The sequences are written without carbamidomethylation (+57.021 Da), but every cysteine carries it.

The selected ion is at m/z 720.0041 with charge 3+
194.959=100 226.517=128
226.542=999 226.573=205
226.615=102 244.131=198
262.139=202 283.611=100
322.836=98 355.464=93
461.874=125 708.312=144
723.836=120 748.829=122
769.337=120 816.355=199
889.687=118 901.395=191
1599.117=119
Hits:
#1 SGVLGLTDGFSSDM(ox)RDIEDK (90%)
Calculated mass: 2156.9896 Da
Mass error: +0.4 ppm
Backbone bonds with an ion: 5 of 19
Measured neutral mass: 2156.990 Da
Order taken from the database: S1-V3, G5-L6, T7-D8, G9-E18, D19-K20
Peak assignments:
m/z 244.131: b3
m/z 262.139: y2
m/z 708.312: y12(2+)
m/z 816.355: y14(2+)
m/z 901.395: y16(2+)

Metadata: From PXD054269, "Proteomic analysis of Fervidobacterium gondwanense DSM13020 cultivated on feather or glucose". The sample comes from Fervidobacterium gondwanense DSM 13020. Proteins extracted by bead-beating, short SDS-PAGE migration, single band excised, cysteine alkylation, trypsin digestion; peptides analysed on Orbitrap Exploris 480 in data-dependent mode; spectral counting quantification. The sample: strain: DSM 13020; genome: CP126501. For digestion, trypsin was used. What were the spectra measured on? Orbitrap Exploris 480.